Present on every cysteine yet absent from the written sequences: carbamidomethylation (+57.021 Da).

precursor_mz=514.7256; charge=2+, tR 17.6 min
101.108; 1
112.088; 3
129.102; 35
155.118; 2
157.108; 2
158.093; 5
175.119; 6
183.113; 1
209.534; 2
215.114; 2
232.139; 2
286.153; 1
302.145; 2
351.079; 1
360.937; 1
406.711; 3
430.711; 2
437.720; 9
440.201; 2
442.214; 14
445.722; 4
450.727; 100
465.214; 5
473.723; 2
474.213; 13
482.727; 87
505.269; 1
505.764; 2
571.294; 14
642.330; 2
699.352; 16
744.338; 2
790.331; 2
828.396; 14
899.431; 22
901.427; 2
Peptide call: RMM(+15.99)M(+15.99)QSGR
Chance of being right: 35%
Other candidates: RM(+15.99)MM(+15.99)QSGR 30%; RM(+15.99)M(+15.99)MQSGR 25%
The site of the modification is ambiguous.
Observed mass: 1027.437 Da
Peak assignments for the first candidate:
* 112.088 = Imm-R-NH3
* 157.108 = y1-H2O
* 158.093 = y1-NH3
* 175.119 = y1
* 215.114 = y2-NH3
* 232.139 = y2
* 302.145 = y3-NH3
* 482.727 = precursor-CH4SO(2+)
* 790.331 = b7-CH4SO

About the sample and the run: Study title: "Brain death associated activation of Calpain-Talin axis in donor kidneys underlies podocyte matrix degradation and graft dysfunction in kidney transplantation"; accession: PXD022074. Biological source: Homo sapiens. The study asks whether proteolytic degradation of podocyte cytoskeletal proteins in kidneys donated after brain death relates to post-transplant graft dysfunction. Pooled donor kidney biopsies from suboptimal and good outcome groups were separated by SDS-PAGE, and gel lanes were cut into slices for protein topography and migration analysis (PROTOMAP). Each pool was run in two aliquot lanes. The sample: run type: fraction series; material: kidney cortex biopsy, pooled; fraction: gel slice 17. Digestion: trypsin. Data acquired on Q Exactive HF.